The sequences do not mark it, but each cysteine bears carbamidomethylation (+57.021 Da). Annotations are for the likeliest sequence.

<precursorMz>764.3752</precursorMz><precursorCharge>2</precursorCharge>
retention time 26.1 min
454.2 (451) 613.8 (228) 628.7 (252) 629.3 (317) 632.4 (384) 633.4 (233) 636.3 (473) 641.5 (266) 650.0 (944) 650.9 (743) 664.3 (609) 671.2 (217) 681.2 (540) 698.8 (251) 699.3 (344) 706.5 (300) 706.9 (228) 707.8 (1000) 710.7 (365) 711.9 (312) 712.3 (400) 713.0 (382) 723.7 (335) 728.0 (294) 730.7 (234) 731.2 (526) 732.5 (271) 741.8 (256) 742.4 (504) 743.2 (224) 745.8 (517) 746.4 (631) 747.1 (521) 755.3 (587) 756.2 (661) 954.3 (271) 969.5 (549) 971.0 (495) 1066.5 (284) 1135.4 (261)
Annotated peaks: {"969.5": "y9", "613.8": "y12²⁺ +SGL", "664.3": "y13²⁺ +T", "707.8": "y14²⁺ +S", "1066.5": "b11", "755.3": "prec-H2O²⁺"}
Assignment: LSTSGLGQQGHEGEK (confidence 90%)
Theoretical neutral mass: 1526.7325 Da
Error: +2.2 ppm
Intensity explained: 20%
Bonds covered: 5 of 14
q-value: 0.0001
Precursor neutral mass: 1526.736 Da
Order not fixed by the main ion series: S4-L6, G7-H11, E12-K15

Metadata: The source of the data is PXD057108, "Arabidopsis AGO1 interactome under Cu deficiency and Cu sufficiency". The biological source of the sample is Arabidopsis thaliana. The sample: strain: Col-0; material: seedlings; time: 12 days growth; extract: Strep-Tactin affinity purification of TST-AGO1 complexes. The protein sample was treated with trypsin for digestion. Note that the data were acquired on Orbitrap Fusion with CID fragmentation. Expect fragment mass errors of up to 0.5 m/z.